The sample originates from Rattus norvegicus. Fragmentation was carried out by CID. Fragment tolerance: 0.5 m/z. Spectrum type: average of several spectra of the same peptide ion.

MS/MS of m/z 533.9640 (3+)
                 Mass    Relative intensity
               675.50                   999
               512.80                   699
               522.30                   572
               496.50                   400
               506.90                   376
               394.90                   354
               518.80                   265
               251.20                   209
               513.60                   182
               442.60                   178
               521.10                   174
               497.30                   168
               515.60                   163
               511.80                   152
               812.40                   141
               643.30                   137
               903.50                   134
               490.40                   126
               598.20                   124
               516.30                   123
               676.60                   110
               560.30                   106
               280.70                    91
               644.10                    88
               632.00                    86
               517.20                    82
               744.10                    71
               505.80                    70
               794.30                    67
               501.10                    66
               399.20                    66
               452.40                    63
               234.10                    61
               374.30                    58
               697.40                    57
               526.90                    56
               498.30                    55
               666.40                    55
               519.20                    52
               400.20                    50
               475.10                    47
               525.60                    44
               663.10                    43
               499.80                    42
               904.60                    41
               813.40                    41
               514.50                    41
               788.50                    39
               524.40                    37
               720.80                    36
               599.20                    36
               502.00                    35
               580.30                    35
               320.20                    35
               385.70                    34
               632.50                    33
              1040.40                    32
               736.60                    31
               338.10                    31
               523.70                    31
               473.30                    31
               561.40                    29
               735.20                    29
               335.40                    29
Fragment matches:
y3+ +VKK	374.30
y4+ +V	473.30
y5+ +S	560.30
y5++	280.70
y7+ +LD	788.50
y7++	394.90
y8+ +D	903.50
y8++	452.40
y11++ +M[Oxidation]IV	632.00
y13++ +HS	744.10
y13+++	496.50
b2+ +LH	251.20
b3+ +S	338.10
b5+ +M[Oxidation]I	598.20
b6+ +V	697.40
b7+ +D	812.40
b9+ +LD	1040.40
b9++	521.10
b3-H2O+	320.20
b5-H2O+	580.30
b9-H2O++	511.80
y6+ or y12++	675.50
y5+ isotope	561.40
b5+ isotope	599.20
b7+ isotope	813.40
y8+ isotope	904.60
Likeliest peptide: LHSM[Oxidation]IVDLDSVVKK
Conf.: confident, 99%
Mods: oxidation on M4 | Elemental formula: C70H122N18O22S | Bond coverage: 9 of 13 | Organism: Rattus norvegicus